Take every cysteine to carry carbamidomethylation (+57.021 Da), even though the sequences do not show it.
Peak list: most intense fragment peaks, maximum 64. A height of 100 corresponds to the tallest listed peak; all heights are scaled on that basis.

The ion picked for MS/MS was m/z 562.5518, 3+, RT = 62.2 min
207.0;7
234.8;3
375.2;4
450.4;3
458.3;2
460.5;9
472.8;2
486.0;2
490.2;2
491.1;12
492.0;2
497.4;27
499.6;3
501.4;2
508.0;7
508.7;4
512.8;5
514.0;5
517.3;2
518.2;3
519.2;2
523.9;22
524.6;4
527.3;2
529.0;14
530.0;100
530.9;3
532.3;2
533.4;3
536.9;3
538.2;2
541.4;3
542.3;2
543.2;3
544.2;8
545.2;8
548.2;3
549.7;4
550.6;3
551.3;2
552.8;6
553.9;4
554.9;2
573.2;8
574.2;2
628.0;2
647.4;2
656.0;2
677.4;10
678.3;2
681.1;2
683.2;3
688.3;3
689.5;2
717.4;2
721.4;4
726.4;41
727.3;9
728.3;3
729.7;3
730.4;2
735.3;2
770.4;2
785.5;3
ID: SFSRS(ph)WS(ph)DPTPMK
Match probability: 55%
Not ruled out: SFS(ph)RSWS(ph)DPTPMK 30%; SFS(ph)RS(ph)WSDPTPMK 5%
Source protein: NMDA receptor synaptonuclear signaling and neuronal migration factor (Nsmf, Q99NF2)
Position in protein: 288-300
Taxon: Mus musculus
Observed mass: 1684.634 Da
Explained peaks, taking the likeliest candidate: {"precursor-H3PO4³⁺": 530.0, "y11²⁺": 726.4, "b7-NH3²⁺ or b7-H2O²⁺": 491.1, "y11-H3PO4²⁺": 677.4, "y5": 573.2, "y3": 375.2, "b12-H3PO4²⁺": 721.4, "y6": 688.3, "y5 isotope": 574.2}

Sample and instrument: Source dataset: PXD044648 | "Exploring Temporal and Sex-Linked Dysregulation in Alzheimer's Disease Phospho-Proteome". Organism(s): Mus musculus. Sample details: material: hippocampus; time: 9 months of age; extract: TiO2-enriched phosphopeptides. Peptides were produced with trypsin as the protease. Mass spectrometer: LTQ Orbitrap Elite. Fragmentation method: CID. Fragment m/z values are accurate only to about 0.5.